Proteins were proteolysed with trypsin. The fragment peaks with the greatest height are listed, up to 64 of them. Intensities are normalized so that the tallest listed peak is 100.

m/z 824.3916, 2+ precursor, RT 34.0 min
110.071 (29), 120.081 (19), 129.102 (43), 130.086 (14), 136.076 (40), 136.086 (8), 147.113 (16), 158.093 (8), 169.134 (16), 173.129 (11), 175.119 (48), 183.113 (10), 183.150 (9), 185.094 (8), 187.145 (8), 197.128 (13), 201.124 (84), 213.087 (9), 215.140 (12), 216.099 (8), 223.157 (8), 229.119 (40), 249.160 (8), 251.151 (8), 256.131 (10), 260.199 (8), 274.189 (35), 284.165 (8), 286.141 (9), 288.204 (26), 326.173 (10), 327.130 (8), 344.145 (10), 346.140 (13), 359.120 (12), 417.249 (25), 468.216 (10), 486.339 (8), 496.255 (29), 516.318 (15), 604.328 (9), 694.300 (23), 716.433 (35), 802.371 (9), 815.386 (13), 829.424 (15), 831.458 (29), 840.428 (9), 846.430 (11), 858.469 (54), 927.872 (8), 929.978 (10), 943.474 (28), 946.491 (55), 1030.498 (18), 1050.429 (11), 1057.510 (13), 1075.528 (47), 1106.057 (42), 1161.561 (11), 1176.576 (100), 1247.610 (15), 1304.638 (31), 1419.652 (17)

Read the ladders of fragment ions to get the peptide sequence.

The uncharged mass of the precursor at m/z 824.3916 (2+) is 1646.769 Da.

y ions in order from the C-terminus, measured from water plus a proton (19.018):
y1 175.119: +156.101 = R
y2 288.204: +113.085 = L/I
y3 417.249: +129.045 = E
y4 516.318: +99.069 = V
y6 716.433: +200.115 = a gap that fits L/I + S, or T + V (order open)
y7 831.458: +115.025 = D
y8 946.491: +115.033 = D
y9 1075.528: +129.037 = E
y10 1176.576: +101.048 = T
y11 1247.610: +71.034 = A
y12 1304.638: +57.028 = G
y13 1419.652: +115.014 = D
What is left from the last y ion to MH+: 228.12 = a gap that fits D + L/I, or E + V (order open)

b series (read from the N-terminus; start 1.007, a proton):
b2 229.119: +228.112 = a gap that fits D + L/I, or E + V, or M + P (order open)
b3 344.145: +115.026 = D

These singly charged ions give only part of the sequence: <gap 228.112>DGATEDD<gap 200.115>VELR. L is written for L/I.

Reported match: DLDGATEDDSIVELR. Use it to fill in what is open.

- DL: calculated 228.111, observed 228.112
- SI: calculated 200.116, observed 200.115
Whole peptide: calculated 1646.764 Da, measured 1646.769.

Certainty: 99%
Ion assignments: 175.119 y1 | 288.204 y2 | 417.249 y3 | 516.318 y4 | 716.433 y6 | 831.458 y7 | 946.491 y8 | 1075.528 y9 | 1176.576 y10 | 1247.610 y11 | 1304.638 y12 | 1419.652 y13 | 229.119 b2 | 344.145 b3 | 158.093 y1-NH3 | 1057.510 y9-H2O | 201.124 a2 | 815.386 p-H2O++ | 286.141 int(LDG)